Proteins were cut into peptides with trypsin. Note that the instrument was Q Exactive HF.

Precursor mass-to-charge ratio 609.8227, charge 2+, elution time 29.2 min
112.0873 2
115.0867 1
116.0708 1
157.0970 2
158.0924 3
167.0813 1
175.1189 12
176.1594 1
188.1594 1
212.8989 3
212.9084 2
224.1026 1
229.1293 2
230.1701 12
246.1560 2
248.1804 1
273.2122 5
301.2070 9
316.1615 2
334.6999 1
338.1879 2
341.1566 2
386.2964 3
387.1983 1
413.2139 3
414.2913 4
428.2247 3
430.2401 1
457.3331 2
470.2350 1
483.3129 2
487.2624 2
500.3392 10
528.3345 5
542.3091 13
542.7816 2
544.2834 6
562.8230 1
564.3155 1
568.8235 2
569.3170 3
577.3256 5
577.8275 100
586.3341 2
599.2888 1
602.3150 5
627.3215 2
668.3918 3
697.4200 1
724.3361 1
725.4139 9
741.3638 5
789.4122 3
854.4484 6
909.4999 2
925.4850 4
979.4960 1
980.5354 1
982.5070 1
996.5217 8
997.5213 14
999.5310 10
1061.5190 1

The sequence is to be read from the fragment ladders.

Precursor (2+) at m/z 609.8227: neutral mass 1217.631 Da.

y ladder, read from the C-terminal end, beginning with water plus a proton (19.018):
y1 175.1189: +156.1011 = R
y2 246.1560: +71.0371 = A
y4 430.2401: +184.0841 = a mass that would fit P + S
y5 487.2624: +57.0223 = G
y6 544.2834: +57.0210 = G
Delta (MH+ - last y): 674.35 = an unassigned stretch

b series, read from the N-terminus, beginning at a proton (1.007):
b1 301.2070: +300.1997 = A with the terminal +229.16
b2 414.2913: +113.0843 = L/I
b3 528.3345: +114.0432 = N
b ion 789.4122: +261.0777 = a mass that would fit M(+15.99) + N

Between the cleavages of b 528.3345 and y 544.2834, by the precursor mass: 147.03 = M(+15.99)

Combined: [TMT6plex]-ALNM[Oxidation]GG[184.0841 Da]AR. These steps give only the mass of each gap. L = Leu or Ile.

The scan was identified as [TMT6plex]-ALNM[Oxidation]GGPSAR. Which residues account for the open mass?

184.0841 Da is PS, whose residues add up to 184.085.
Whole peptide: calculated 1217.639 Da, measured 1217.631.

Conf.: high
Assignments: 175.1189 y1+ | 246.1560 y2+ | 430.2401 y4+ | 487.2624 y5+ | 544.2834 y6+ | 301.2070 b1+ | 414.2913 b2+ | 528.3345 b3+ | 789.4122 b6+ | 158.0924 y1-NH3+ | 229.1293 y2-NH3+ | 316.1615 y3-NH3+ | 413.2139 y4-NH3+ | 470.2350 y5-NH3+ | 627.3215 y7-CH4SO+ | 741.3638 y8-CH4SO+ | 854.4484 y9-CH4SO+ | 668.3918 b5-CH4SO+ | 725.4139 b6-CH4SO+ | 909.4999 b8-CH4SO+ | 980.5354 b9-CH4SO+ | 273.2122 a1+ | 386.2964 a2+ | 500.3392 a3+ | 577.8275 p-CH4SO++ | 112.0873 imm R-NH3 | 230.1701 intact tag